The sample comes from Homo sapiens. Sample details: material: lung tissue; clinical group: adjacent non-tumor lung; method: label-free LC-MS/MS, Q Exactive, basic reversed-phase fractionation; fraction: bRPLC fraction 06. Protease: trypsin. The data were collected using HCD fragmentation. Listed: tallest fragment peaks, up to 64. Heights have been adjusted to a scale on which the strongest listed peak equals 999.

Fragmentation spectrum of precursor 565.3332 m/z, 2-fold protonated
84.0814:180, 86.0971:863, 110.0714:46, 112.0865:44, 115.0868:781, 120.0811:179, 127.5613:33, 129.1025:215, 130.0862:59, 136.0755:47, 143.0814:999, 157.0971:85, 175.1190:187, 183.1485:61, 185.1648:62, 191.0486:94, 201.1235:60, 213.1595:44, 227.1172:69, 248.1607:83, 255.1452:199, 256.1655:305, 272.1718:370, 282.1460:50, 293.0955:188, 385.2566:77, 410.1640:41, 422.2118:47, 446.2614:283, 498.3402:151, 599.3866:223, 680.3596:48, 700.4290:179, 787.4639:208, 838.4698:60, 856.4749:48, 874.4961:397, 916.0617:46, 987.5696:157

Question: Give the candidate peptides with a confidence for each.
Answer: [+43.0058]-VLSSTTLLPR, 99%

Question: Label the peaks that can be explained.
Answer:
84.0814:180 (?), 86.0971:863 (Imm-L/I), 110.0714:46 (?), 112.0865:44 (Imm-R-NH3), 115.0868:781 (a1+), 120.0811:179 (?), 127.5613:33 (?), 129.1025:215 (?), 130.0862:59 (?), 136.0755:47 (?), 143.0814:999 (b1+), 157.0971:85 (?), 175.1190:187 (y1+), 183.1485:61 (?), 185.1648:62 (?), 191.0486:94 (?), 201.1235:60 (int(LS)), 213.1595:44 (?), 227.1172:69 (?), 248.1607:83 (?), 255.1452:199 (y2-NH3+), 256.1655:305 (b2+), 272.1718:370 (y2+), 282.1460:50 (?), 293.0955:188 (?), 385.2566:77 (y3+), 410.1640:41 (?), 422.2118:47 (?), 446.2614:283 (?), 498.3402:151 (y4+), 599.3866:223 (y5+), 680.3596:48 (?), 700.4290:179 (y6+), 787.4639:208 (y7+), 838.4698:60 (?), 856.4749:48 (?), 874.4961:397 (y8+), 916.0617:46 (?), 987.5696:157 (?)